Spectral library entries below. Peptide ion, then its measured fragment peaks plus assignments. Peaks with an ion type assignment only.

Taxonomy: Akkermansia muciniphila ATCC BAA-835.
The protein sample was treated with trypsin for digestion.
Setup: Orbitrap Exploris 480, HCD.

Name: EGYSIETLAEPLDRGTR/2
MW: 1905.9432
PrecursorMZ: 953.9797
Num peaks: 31
136.08 9 imm. Y
175.12 12 y_1
333.19 9 y_3
419.16 8 b_4-H2O
437.17 5 b_4
472.26 5 y_4-NH3
489.29 46 y_4
532.24 5 b_5-H2O
614.84 16 y_11^2
762.34 4 b_7-H2O
779.42 6 y_14^2
797.43 16 y_7-NH3
814.45 23 y_7
875.42 5 b_8-H2O
889.46 21 y_16^2
893.43 5 b_8
926.48 9 y_8-NH3
936.47 8 a_9
944.97 75 precursor-H2O^2
945.47 100 precursor-NH3^2
946.46 11 b_9-H2O
964.46 5 b_9
997.51 14 y_9-NH3
1014.53 5 y_9
1075.50 4 b_10-H2O
1093.51 6 b_10
1110.59 5 y_10-NH3
1211.64 8 y_11-NH3
1228.67 5 y_11
1340.68 9 y_12-NH3
1357.71 4 y_12
Certainty: 99%

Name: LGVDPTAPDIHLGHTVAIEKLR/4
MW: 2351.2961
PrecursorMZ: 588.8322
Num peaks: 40
110.07 10 imm. H
129.10 23 int. GV-CO
143.12 6 a_2
157.10 10 int. GV
171.11 36 b_2
175.12 10 y_1
181.10 10 int. PT-H2O
185.09 9 int. DP-CO
199.11 13 int. PT
213.09 9 int. DP
215.10 6 int. VD
252.13 13 int. PTA-H2O
270.14 8 int. PTA
270.18 8 b_3
272.12 13 int. GVD
296.12 13 int. DPT-H2O
314.14 9 int. DPT
385.21 24 b_4
416.30 6 y_3
496.30 9 y_13^3
545.34 10 y_4
562.33 9 y_10^2
566.99 26 y_15^3
590.67 9 y_16^3
618.87 11 y_11^2
656.71 45 y_18^3
658.42 10 y_5
687.41 16 y_12^2
729.46 25 y_6
743.95 21 y_13^2
801.46 6 y_14^2
828.54 11 y_7
840.98 9 y_15-H2O^2
849.99 100 y_15^2
885.51 41 y_16^2
929.58 10 y_8
936.03 36 y_17^2
984.55 16 y_18^2
1123.66 17 y_10
1236.74 9 y_11
Certainty: 99%

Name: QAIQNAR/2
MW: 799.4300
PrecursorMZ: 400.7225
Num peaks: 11
101.07 7 a_1
158.09 8 y_1-NH3
172.11 8 a_2
175.12 100 y_1
182.09 9 b_2-H2O
360.20 18 y_3
391.72 61 precursor-H2O^2
471.23 19 y_4-NH3
488.26 44 y_4
601.34 41 y_5
672.38 14 y_6
Certainty: 99%

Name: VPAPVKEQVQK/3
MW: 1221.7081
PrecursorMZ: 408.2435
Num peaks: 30
129.10 43 y_1-H2O
130.09 18 y_1-NH3
141.10 32 int. PA-CO
147.11 59 y_1
169.10 24 int. PA
169.13 18 a_2
197.13 10 b_2
257.16 3 y_2-H2O
258.15 4 y_2-NH3
275.17 3 y_2
319.19 7 y_8^3
365.22 3 b_4
375.22 37 y_10^3
380.22 3 y_6^2
429.75 3 y_7^2
469.28 2 y_8-H2O^2
469.77 4 y_8-NH3^2
478.28 100 y_8^2
485.27 4 y_4-NH3
502.30 3 y_4
513.80 39 y_9^2
562.33 17 y_10^2
582.32 4 int. PVKEQ
613.33 3 y_5-H2O
631.34 11 y_5
681.39 5 int. PVKEQV
759.44 20 y_6
858.51 7 y_7
955.55 17 y_8
1026.58 2 y_9
Certainty: 99%

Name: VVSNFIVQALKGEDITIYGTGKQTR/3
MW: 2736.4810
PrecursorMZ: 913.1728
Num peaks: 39
120.08 13 imm. F
136.08 23 imm. Y
171.15 68 a_2
175.12 10 y_1
199.14 40 b_2
334.18 11 int. IYG
349.15 23 int. SNF
374.21 9 y_7^2
455.74 30 y_8^2
462.24 13 int. SNFI
519.29 10 a_5
547.29 22 b_5
562.81 12 y_10^2
589.34 15 y_5
619.35 9 y_11^2
643.34 9 b_6-NH3
660.37 16 b_6
690.39 14 y_6
747.41 78 y_7
769.90 10 y_14^2
833.94 23 y_15^2
880.15 8 y_24^3
890.48 16 y_16^2
907.50 13 precursor-NH3^3
910.47 100 y_8
926.00 25 y_17^2
958.52 9 b_9
981.52 19 y_18-NH3^2
990.04 28 y_18^2
1023.56 28 y_9
1039.57 62 y_19^2
1096.12 39 y_20^2
1124.60 32 y_10
1169.64 16 y_21^2
1170.15 25 y_21^2 isotope
1226.68 9 y_22^2
1237.68 8 y_11
1270.18 59 y_23^2
1538.77 18 y_14
Certainty: 99%